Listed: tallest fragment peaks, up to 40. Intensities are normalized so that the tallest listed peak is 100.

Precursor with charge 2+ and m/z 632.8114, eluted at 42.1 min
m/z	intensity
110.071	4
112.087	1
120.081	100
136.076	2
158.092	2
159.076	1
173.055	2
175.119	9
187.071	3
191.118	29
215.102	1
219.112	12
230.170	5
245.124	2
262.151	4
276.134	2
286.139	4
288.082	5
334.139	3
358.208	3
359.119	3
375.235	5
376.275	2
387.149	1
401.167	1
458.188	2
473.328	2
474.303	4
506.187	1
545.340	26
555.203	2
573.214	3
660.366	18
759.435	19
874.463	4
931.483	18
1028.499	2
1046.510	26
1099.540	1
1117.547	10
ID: FADGDVDAVLSR
Match probability: 0.99
Molecular formula: C54H85N15O20
Calculated mass: 1263.6095 Da
Cleavages seen: 11 of 11
Taxon: Mus musculus
Neutral mass: 1263.608 Da
Fragment annotation:
110.071	4	?
112.087	1	imm(R-17)
120.081	100	imm(F)
136.076	2	?
158.092	2	y1-17
159.076	1	internal-AD-28
173.055	2	internal-DG
175.119	9	y1
187.071	3	internal-AD
191.118	29	a2
215.102	1	internal-DV
219.112	12	b2
230.170	5	?
245.124	2	y2-17
262.151	4	y2
276.134	2	?
286.139	4	internal-VDA
288.082	5	internal-DGD
334.139	3	b3
358.208	3	y3-17
359.119	3	internal-ADGD
375.235	5	y3
376.275	2	?
387.149	1	internal-DGDV
401.167	1	internal-DVDA
458.188	2	?
473.328	2	?
474.303	4	y4
506.187	1	b5
545.340	26	y5
555.203	2	?
573.214	3	?
660.366	18	y6
759.435	19	y7
874.463	4	y8
931.483	18	y9
1028.499	2	y10-18
1046.510	26	y10
1099.540	1	y11-18
1117.547	10	y11

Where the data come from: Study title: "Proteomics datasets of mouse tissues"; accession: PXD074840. The sample derives from Mus musculus. Recorded for this sample: strain: C57BL/6N; sex: male and female mixed in TMT set. Proteins were subjected to digestion with trypsin. MS instrument: Orbitrap Exploris 240 | fragmentation: HCD.